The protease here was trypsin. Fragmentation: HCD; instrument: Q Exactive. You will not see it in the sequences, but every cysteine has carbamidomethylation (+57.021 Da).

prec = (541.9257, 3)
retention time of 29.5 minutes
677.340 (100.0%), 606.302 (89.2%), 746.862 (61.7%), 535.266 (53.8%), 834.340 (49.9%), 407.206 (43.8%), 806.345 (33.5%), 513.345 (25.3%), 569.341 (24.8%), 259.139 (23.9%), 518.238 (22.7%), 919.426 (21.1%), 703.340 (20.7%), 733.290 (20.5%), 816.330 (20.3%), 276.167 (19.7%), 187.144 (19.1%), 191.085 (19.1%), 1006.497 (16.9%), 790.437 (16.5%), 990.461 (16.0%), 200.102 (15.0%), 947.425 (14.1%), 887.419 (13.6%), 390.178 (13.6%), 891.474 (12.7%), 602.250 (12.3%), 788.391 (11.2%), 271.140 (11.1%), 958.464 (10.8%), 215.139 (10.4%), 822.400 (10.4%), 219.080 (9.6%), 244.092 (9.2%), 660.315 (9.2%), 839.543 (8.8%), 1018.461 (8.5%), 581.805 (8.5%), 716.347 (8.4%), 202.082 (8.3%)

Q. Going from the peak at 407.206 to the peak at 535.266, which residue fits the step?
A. gap=128.060; residue=glutamine (Q); residue mass=128.059

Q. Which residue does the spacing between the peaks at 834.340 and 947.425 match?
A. The difference is 113.085, which corresponds to leucine or isoleucine (L/I), residue mass 113.084.

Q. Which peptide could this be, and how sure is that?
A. MSNERDTLAAQMTR
ID confidence: 99%

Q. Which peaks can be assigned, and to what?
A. 187.144 is internal TL-CO | 191.085 is a2 | 200.102 is internal AQ | 202.082 is internal SN | 215.139 is internal TL | 219.080 is b2 | 244.092 is internal NE | 259.139 is y2-NH3 | 271.140 is internal AAQ | 276.167 is y2 | 390.178 is y3-NH3 | 407.206 is y3 | 518.238 is y4-NH3 | 535.266 is y4 | 581.805 is y10^2 | 606.302 is y5 | 660.315 is y6-NH3 | 677.340 is y6 | 703.340 is y12^2 | 733.290 is b6 | 746.862 is y13^2 | 806.345 is a7 | 816.330 is b7-H2O | 834.340 is b7 | 891.474 is y8 | 919.426 is a8 | 947.425 is b8 | 990.461 is a9 | 1006.497 is y9 | 1018.461 is b9

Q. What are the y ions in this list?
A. y2, y3, y4, y5, y6, y8, y9, y10, y12 and y13.

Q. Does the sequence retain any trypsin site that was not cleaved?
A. Uncut after R5; total 1.